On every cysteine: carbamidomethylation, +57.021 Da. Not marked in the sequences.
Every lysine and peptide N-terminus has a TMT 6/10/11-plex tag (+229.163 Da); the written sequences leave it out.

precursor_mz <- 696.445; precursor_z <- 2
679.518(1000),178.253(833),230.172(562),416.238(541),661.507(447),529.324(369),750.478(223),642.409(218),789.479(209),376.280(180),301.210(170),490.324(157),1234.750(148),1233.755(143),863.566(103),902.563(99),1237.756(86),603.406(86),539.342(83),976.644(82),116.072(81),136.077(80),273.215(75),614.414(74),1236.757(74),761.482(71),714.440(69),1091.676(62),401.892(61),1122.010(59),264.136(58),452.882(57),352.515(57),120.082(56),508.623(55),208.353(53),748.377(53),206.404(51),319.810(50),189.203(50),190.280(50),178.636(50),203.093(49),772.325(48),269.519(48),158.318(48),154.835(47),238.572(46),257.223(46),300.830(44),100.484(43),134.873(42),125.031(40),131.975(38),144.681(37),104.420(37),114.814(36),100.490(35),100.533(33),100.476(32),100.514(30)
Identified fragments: 120.082 [imm(F)], 230.172 [intact tag], 273.215 [a1], 301.210 [b1], 376.280 [y1], 416.238 [b2], 490.324 [y2], 529.324 [b3], 603.406 [y3], 614.414 [a4], 642.409 [b4], 750.478 [y4], 761.482 [a5], 789.479 [b5], 863.566 [y5], 902.563 [b6], 976.644 [y6], 1091.676 [y7]
Proposed peptide: ADLIFLNK [99%]
Modified residues: only the fixed ones | Molecular formula: C60[13C]8H112N12[15N]2O16 | Theoretical neutral mass: 1390.8590 Da | Explained intensity: 42% | Bonds covered: 7 of 7 | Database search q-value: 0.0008 | Source protein: Cobalamin synthesis protein P47K (Dhaf_2574, B8FV92) | Taxon: Desulfitobacterium hafniense | Precursor neutral mass: 1390.875 Da | Residues the ladder does not order: none

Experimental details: Species of origin: Desulfitobacterium hafniense DCB-2. Conditions of this sample: strain: DCB-2; material: cells; extract: OFF-Gel peptide fraction; fraction: 06. Digestion of the proteins employed trypsin. The peptide ions were fragmented by HCD; the mass spectrometer was Orbitrap Fusion Lumos.